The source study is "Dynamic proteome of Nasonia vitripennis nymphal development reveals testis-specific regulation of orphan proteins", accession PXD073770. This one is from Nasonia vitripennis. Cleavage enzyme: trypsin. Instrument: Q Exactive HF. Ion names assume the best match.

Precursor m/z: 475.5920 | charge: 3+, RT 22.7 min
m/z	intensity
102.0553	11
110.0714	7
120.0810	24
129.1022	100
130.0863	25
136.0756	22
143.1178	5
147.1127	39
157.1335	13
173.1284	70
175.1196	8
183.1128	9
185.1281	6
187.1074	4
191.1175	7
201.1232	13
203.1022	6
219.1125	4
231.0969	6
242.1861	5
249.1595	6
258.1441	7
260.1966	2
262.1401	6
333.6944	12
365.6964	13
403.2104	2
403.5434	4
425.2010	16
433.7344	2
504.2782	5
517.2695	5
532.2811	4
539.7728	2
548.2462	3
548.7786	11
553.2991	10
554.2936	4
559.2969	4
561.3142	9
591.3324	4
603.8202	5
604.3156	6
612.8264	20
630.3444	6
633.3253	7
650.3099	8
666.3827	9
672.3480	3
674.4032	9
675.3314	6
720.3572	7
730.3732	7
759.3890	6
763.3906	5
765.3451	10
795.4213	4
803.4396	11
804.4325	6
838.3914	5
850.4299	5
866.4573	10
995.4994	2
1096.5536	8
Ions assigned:
147.1127 y1 +K
262.1401 y2 +D
425.2010 y3 +Y
553.2991 y4 +K
666.3827 y5 +L
333.6944 y5++
795.4213 y6 +E
866.4573 y7 +A
433.7344 y7++
995.4994 y8 +E
1096.5536 y9 +T
548.7786 y9++
612.8264 y10++ +K
201.1232 b2 +SL
630.3444 b6
759.3890 b7 +E
129.1022 y1-H2O
130.0863 y1-NH3
539.7728 y9-H2O++
603.8202 y10-H2O++
604.3156 y10-NH3++
183.1128 b2-H2O
173.1284 a2
203.1022 int(TE-CO)
231.0969 int(TE)
242.1861 int(LK)
102.0553 imm(E)
136.0756 imm(Y)
Proposed peptides:
* SLKTEAELKYDK | very strong, 99%
Mass error: -1.2 ppm
Matched intensity: 65%
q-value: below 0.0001
From protein: Apolipophorins (100120378, A0A7M7G5E8)
Precursor neutral mass: 1423.754 Da